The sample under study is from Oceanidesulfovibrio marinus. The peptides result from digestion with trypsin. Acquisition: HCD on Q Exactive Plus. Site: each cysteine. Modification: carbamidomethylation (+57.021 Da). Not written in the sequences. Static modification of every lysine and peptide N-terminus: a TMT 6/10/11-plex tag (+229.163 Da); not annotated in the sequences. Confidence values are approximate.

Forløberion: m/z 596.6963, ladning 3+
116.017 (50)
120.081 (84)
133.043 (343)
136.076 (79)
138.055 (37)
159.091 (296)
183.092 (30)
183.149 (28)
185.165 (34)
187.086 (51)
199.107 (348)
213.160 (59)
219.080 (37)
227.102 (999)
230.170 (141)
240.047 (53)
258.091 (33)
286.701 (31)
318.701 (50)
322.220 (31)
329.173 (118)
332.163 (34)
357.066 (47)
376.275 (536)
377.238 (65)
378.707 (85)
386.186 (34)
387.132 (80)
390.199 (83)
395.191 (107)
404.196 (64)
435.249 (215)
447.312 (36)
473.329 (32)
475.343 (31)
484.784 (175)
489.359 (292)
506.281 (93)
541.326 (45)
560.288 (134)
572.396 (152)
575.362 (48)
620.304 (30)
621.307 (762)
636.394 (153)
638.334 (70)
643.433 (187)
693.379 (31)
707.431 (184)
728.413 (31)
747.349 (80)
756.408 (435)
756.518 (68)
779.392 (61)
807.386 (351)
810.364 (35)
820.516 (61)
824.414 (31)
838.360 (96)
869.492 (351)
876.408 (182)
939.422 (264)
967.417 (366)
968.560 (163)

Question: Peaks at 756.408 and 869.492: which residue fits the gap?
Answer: The residue mass of leucine or isoleucine (L/I) is 113.084, which matches the gap of 113.084.

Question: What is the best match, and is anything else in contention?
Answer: SNEPVIVLAM[Oxidation]LK (prob. 0.99)

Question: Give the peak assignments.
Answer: {"376.275": "y1", "756.408": "b5", "869.492": "b6", "489.359": "y2", "643.433": "y4-CH4SO", "707.431": "y4", "968.560": "b7", "636.394": "y3", "572.396": "y3-CH4SO", "230.170": "tag ion", "560.288": "b3", "756.518": "y5-CH4SO", "820.516": "y5", "318.701": "y3++", "575.362": "parent-CH4SO+++", "332.163": "LAM[Oxidation] internal", "286.701": "y3-CH4SO++", "728.413": "a5"}

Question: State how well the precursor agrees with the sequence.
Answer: A theoretical m/z of 596.6950 puts the error at +2.1 ppm.